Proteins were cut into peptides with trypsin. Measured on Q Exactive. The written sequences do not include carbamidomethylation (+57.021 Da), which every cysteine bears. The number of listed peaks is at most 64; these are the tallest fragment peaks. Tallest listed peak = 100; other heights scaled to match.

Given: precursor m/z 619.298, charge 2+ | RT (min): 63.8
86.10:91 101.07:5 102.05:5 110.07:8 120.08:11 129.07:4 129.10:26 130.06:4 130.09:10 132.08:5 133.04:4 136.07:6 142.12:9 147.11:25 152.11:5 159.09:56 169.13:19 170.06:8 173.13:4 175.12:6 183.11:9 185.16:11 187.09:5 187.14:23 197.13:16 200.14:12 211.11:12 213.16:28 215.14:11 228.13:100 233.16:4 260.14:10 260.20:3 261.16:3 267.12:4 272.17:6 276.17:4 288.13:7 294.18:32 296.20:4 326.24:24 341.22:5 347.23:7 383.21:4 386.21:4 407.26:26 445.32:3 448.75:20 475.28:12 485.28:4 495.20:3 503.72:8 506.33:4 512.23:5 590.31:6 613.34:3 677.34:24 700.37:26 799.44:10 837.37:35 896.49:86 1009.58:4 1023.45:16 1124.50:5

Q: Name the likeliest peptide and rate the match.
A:
1. LTWCSDGASIK [very high]

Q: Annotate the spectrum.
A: immonium L/I = 86.10 | y1-H2O = 129.10 | y1-NH3 = 130.09 | immonium C(cam) = 133.04 | y1 = 147.11 | immonium W = 159.09 | a2 = 187.14 | b2-H2O = 197.13 | b2 = 215.14 | y2 = 260.20 | y3 = 347.23 | b3-H2O = 383.21 | y5 = 475.28 | y9-NH3²⁺ = 503.72 | y9²⁺ = 512.23 | y6 = 590.31 | y7 = 677.34 | y8 = 837.37 | y9 = 1023.45 | y10 = 1124.50